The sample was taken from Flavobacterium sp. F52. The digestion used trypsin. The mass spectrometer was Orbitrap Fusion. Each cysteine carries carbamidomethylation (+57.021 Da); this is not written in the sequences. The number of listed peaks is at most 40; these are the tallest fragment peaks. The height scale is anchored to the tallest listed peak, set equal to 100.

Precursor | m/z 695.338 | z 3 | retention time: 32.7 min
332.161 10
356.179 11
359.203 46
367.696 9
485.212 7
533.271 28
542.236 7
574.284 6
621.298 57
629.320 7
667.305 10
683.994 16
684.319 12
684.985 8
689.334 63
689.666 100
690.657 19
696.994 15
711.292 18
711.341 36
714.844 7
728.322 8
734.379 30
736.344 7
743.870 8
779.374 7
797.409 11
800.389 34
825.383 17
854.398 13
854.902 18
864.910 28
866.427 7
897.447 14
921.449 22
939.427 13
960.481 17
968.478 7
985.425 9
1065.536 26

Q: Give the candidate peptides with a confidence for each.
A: {"QNLENEYKPAYIFDPSR": "99%"}

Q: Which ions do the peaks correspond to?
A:
| m/z | ion |
|---|---|
| 359.203 | y3 |
| 621.298 | y5 |
| 734.379 | y6 |
| 367.696 | y6²⁺ |
| 897.447 | y7 |
| 968.478 | y8 |
| 1065.536 | y9 |
| 533.271 | y9²⁺ |
| 800.389 | y13²⁺ |
| 864.910 | y14²⁺ |
| 921.449 | y15²⁺ |
| 728.322 | b6 |
| 711.292 | b6-NH3 |
| 667.305 | b11-NH3²⁺ |
| 854.398 | b14-H2O²⁺ |
| 854.902 | b14-NH3²⁺ |
| 689.334 | precursor-H2O³⁺ |
| 689.666 | precursor-NH3³⁺ |
| 332.161 | internal-PAY |